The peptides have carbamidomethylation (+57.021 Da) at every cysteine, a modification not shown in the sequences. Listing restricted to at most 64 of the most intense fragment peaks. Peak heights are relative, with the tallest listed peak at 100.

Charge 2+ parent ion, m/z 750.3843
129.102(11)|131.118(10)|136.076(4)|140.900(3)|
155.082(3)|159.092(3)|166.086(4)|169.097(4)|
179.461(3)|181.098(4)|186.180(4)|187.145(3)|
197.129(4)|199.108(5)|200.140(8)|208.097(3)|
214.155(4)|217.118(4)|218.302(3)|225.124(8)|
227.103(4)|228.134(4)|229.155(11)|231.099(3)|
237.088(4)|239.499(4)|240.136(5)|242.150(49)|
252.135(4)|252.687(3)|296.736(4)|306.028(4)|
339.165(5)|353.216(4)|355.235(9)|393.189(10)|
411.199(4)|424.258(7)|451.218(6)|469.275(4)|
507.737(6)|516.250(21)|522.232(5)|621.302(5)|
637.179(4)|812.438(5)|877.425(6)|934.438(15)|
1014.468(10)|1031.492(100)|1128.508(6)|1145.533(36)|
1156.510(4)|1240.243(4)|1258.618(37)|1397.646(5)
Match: IQLNPGQQVERW[+31.9898]
Conf.: fairly high
PTMs: dioxidation on W12
Formula: C65H102N20O21
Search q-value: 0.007
Protein's organism: Caenorhabditis elegans
Observed mass: 1498.754 Da
Peak assignments: 155.082 -> int(PG), 159.092 -> imm(W), 200.140 -> int(LN-CO), 214.155 -> a2+, 225.124 -> b2-NH3+, 228.134 -> int(LN), 237.088 -> y1+, 242.150 -> b2+, 355.235 -> b3+, 393.189 -> y2+, 411.199 -> int(PGQQ), 469.275 -> b4+, 507.737 -> y8-NH3++, 516.250 -> y8++, 522.232 -> y3+, 621.302 -> y4+, 877.425 -> y6+, 934.438 -> y7+, 1014.468 -> y8-NH3+, 1031.492 -> y8+, 1128.508 -> y9-NH3+, 1145.533 -> y9+, 1258.618 -> y10+

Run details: Species of origin: Caenorhabditis elegans. Recorded for this sample: strain: syp-4::ha(ie29); gfp::cosa-1(meIs8); genotype: HA-tagged SYP-4, GFP-tagged COSA-1; material: meiotic nuclei from germline; time: young adult (48 hours after L1); medium: peptone-enriched nematode growth medium with E. coli OP50; treatment: bait: anti-HA antibody (SYP-4::HA); extract: anti-HA immunoprecipitation, in-gel digestion. Protease used: chymotrypsin.